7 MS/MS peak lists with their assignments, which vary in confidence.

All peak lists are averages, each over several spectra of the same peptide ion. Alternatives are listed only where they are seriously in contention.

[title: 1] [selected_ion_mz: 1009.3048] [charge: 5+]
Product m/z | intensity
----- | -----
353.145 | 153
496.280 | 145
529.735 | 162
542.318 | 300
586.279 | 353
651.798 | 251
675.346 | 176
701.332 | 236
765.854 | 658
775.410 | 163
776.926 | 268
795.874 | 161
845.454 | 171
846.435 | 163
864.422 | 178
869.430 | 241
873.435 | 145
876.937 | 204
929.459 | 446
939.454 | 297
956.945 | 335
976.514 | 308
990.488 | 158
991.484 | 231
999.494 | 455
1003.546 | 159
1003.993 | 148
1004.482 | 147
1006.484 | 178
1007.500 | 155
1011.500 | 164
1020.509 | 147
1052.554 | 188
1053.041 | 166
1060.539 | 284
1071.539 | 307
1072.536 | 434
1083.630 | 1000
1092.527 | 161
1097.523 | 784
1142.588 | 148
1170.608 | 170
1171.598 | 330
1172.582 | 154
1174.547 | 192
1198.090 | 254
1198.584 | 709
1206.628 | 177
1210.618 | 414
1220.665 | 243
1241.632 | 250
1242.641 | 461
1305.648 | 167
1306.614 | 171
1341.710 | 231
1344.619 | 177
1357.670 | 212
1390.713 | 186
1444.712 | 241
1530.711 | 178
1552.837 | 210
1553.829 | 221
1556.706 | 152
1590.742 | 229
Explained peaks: {"1171.598": "y34 3+", "529.735": "b9 2+", "586.279": "b10 2+", "651.798": "b11 2+", "701.332": "b12 2+", "1530.711": "b13", "765.854": "b13 2+", "956.945": "b17 2+", "1006.484": "b18 2+", "1092.527": "b20 2+", "1097.523": "b30 3+"}
Putative IDs:
#1 RFDETGHSQIMVEPVADVTAYGVVDC[+57.0215]KGVELAPGESVPM[+15.9949]VGVVEKPK, probability 0.45
#2 RFDETGHSQIMVEPVADVTAYGVVDC[+57.0215]KGVELAP[+15.9949]GESVPMVGVVEKPK, probability 0.05

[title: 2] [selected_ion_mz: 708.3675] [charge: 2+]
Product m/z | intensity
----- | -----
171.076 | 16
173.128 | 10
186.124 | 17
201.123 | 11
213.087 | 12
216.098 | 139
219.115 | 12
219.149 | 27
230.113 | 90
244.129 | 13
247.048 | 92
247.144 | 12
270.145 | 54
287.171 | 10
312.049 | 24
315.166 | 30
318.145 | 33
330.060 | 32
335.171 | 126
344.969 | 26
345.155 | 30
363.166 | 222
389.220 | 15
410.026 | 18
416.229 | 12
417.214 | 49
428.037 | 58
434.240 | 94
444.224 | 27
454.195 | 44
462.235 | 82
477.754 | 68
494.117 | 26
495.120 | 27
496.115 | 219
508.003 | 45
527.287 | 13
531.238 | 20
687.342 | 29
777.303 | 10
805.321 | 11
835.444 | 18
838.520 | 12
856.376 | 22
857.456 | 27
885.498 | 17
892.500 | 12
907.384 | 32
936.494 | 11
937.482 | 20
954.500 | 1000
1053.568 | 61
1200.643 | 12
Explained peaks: {"531.238": "y5", "687.342": "y6", "857.456": "y8", "954.500": "y9", "477.754": "y9 2+", "1053.568": "y10", "527.287": "y10 2+", "1200.643": "y11", "216.098": "b3", "363.166": "b4", "462.235": "b5", "885.498": "b9", "230.113": "y2-H2O", "936.494": "y9-H2O", "937.482": "y9-NH3", "345.155": "b4-H2O", "444.224": "b5-H2O", "335.171": "a4", "434.240": "a5", "219.115": "internal-AF", "219.149": "internal-FV-CO", "247.144": "internal-FV"}
Putative IDs:
#1 SGAFVPGIRPGEQT, probability 0.90

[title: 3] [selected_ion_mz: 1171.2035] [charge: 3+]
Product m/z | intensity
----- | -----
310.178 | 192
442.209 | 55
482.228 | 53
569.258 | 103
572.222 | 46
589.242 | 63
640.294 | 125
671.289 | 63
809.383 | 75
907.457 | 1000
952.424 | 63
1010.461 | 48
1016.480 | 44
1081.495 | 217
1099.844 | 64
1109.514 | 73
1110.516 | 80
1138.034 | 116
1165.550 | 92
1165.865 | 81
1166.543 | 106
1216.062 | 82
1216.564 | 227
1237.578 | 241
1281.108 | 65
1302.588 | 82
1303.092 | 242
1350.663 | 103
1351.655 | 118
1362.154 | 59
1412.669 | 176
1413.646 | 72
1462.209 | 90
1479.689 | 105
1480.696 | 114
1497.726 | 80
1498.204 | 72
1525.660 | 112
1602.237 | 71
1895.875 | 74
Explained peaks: {"310.178": "y2", "482.228": "y4", "569.258": "y5", "640.294": "y6", "907.457": "y9", "1109.514": "y11", "1237.578": "y13", "1350.663": "y14", "1479.689": "y15", "1216.062": "y23 2+", "1081.495": "b10", "1895.875": "b17", "1138.034": "b20 2+", "1166.543": "b21 2+", "1303.092": "b24 2+", "572.222": "b6-H2O", "671.289": "b7-H2O", "1165.550": "precursor-NH3 3+", "1110.516": "y11 isotope", "1165.865": "precursor-NH3 3+ isotope", "1216.564": "y23 2+ isotope", "1351.655": "y14 isotope", "1480.696": "y15 isotope"}
Putative IDs:
#1 SQGN[+0.9840]MAVTYKPLSDSEWHELGASDPGLASGDYK, probability 0.90

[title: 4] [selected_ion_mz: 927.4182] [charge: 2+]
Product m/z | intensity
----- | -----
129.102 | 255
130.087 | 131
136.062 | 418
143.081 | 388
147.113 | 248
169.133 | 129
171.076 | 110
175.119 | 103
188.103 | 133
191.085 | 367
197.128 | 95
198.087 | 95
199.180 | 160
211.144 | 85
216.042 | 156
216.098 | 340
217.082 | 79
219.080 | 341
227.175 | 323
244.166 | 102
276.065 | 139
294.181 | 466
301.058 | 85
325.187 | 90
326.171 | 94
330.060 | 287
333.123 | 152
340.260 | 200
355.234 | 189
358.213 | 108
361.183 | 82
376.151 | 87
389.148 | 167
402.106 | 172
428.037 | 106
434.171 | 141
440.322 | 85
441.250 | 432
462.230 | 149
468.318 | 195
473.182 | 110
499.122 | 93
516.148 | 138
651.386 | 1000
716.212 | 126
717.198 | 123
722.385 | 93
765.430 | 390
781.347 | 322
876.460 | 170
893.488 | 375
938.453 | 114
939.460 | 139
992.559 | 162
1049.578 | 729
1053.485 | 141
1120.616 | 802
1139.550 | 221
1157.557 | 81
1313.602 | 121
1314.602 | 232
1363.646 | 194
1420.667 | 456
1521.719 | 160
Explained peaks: {"147.113": "y1", "294.181": "y2", "441.250": "y3", "651.386": "y5", "765.430": "y6", "893.488": "y7", "992.559": "y8", "1049.578": "y9", "1120.616": "y10", "1363.646": "y11", "1420.667": "y12", "1521.719": "y13", "219.080": "b2", "333.123": "b3", "434.171": "b4", "129.102": "y1-H2O", "130.087": "y1-NH3", "876.460": "y7-NH3", "473.182": "b5-H2O", "716.212": "b6-H2O", "717.198": "b6-NH3", "191.085": "a2", "188.103": "internal-NT-CO", "198.087": "internal-NT-H2O", "211.144": "internal-PL", "216.098": "internal-NT", "301.058": "internal-GY[+79.9663]", "325.187": "internal-NPL", "358.213": "internal-PLF", "402.106": "internal-TGY[+79.9663]", "516.148": "internal-NTGY[+79.9663]", "216.042": "imm Y(ph)"}
Putative IDs:
#1 SMNTGY[+79.9663]AGVQNPLFFK, probability 0.99

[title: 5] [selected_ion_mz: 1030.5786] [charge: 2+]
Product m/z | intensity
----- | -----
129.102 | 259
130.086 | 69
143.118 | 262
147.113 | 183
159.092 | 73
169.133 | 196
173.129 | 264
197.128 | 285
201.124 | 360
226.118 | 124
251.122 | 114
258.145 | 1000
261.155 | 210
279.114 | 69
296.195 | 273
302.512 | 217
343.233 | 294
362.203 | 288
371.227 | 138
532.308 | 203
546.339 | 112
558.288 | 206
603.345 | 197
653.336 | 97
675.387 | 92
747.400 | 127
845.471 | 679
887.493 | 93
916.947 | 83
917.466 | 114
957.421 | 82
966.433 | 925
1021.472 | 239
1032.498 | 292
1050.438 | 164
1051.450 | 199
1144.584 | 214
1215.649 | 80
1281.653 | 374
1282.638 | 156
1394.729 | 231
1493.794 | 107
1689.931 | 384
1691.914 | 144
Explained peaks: {"147.113": "y1", "261.155": "y2", "362.203": "y3", "532.308": "y5", "603.345": "y6", "887.493": "y9", "1144.584": "y11", "1281.653": "y12", "1394.729": "y13", "1493.794": "y14", "747.400": "y14 2+", "1689.931": "y16", "845.471": "y16 2+", "201.124": "b2", "258.145": "b3", "371.227": "b4", "129.102": "y1-H2O", "130.086": "y1-NH3", "173.129": "a2", "343.233": "a4", "169.133": "internal-PV-CO", "197.128": "internal-PV", "296.195": "internal-PVV", "546.339": "internal-PVVLH", "675.387": "internal-PVVLHE", "1282.638": "y12 isotope"}
Putative IDs:
#1 SLGIPVVLHEQNGIAGLTNK, probability 0.99

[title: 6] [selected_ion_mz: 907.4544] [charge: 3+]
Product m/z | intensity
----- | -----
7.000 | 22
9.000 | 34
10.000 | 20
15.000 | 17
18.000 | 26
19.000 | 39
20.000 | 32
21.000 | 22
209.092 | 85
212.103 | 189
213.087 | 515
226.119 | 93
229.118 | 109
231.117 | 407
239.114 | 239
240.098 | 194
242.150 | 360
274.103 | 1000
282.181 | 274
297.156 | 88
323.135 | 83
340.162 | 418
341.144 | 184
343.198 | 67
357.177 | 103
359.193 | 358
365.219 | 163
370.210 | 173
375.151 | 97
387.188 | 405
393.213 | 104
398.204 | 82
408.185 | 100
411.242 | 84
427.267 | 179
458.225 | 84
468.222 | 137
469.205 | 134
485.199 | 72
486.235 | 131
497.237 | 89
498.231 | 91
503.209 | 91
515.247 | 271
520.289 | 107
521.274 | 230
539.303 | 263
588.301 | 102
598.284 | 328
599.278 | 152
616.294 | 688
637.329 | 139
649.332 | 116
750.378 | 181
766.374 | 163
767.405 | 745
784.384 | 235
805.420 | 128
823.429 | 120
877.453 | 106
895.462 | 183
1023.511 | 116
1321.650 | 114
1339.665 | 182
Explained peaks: {"486.235": "y4", "767.405": "y7", "895.462": "y8", "274.103": "b3", "387.188": "b4", "515.247": "b5", "616.294": "b6", "784.384": "b8", "1023.511": "b11", "212.103": "y2-H2O", "213.087": "y2-NH3", "340.162": "y3-H2O", "341.144": "y3-NH3", "468.222": "y4-H2O", "469.205": "y4-NH3", "750.378": "y7-NH3", "497.237": "b5-H2O", "598.284": "b6-H2O", "766.374": "b8-H2O", "359.193": "a4", "588.301": "a6", "226.119": "internal-QP", "229.118": "internal-DI", "242.150": "internal-IQ", "282.181": "internal-PAI", "297.156": "internal-QPA", "343.198": "internal-IQT", "357.177": "internal-DIQ", "370.210": "internal-IQQ", "398.204": "internal-QTPA", "458.225": "internal-DIQT", "599.278": "b6-H2O isotope"}
Putative IDs:
#1 SADIQTPAPAANTSISATQQPAIQQPN, probability 0.90

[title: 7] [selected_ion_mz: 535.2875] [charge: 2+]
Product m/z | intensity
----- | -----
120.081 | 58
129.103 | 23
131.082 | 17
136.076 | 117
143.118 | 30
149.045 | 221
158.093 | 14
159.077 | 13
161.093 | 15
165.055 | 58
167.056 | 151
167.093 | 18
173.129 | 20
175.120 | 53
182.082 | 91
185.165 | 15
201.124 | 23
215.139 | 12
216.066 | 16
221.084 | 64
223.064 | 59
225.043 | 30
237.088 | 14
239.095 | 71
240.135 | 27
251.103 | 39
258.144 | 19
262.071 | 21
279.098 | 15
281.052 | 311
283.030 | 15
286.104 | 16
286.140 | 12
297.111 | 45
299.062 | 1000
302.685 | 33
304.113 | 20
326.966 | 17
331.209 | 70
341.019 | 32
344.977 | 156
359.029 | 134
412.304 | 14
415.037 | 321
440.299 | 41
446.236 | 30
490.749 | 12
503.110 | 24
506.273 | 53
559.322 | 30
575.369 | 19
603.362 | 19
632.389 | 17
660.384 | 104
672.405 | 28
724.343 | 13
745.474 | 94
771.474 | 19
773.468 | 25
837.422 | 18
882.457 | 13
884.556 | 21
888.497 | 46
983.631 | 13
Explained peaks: {"182.082": "y1", "297.111": "y2", "440.299": "b4", "603.362": "b5", "660.384": "b6", "773.468": "b7", "888.497": "b8", "279.098": "y2-H2O", "412.304": "a4", "575.369": "a5", "632.389": "a6", "745.474": "a7", "136.076": "imm Y"}
Putative IDs:
#1 RVALYGIDY, probability 0.90

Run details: Source species: Escherichia coli. Peptide fragmentation: HCD.